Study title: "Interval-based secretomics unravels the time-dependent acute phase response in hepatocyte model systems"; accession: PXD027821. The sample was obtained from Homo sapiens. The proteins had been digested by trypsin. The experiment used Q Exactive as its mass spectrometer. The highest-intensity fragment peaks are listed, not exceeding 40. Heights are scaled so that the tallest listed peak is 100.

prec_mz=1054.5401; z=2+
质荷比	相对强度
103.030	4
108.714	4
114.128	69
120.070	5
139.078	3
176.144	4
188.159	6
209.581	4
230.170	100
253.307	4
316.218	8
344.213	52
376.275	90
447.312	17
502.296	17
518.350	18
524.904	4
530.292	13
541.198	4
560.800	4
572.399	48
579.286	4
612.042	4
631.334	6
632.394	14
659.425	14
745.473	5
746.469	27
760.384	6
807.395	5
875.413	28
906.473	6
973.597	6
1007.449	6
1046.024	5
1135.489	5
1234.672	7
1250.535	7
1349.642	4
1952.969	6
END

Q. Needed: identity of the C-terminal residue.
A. K, that is, lysine.

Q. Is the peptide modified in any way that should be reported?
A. Yes; a TMT 6/10/11-plex tag on the N-terminus and a TMT 6/10/11-plex tag on K15.

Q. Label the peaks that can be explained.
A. 376.275 y1 +K(+229.16), 572.399 y3 +PV, 659.425 y4 +S, 746.469 y5 +S, 973.597 y8 +GGI, 344.213 b1 +(+229.16)-N, 530.292 b2 +W, 631.334 b3 +T, 760.384 b4 +E, 875.413 b5 +D, 1135.489 b7 +ME, 316.218 a1, 502.296 a2, 1046.024 parent-17^2, 230.170 cleaved tag

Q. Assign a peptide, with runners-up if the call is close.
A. (+229.16)-NWTEDMEGGISSPVK(+229.16) - 0.99

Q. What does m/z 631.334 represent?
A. Assignment for m/z 631.334: b3, i.e. the first 3 residues (NWT), charge 1+.

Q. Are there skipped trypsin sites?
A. No site was missed.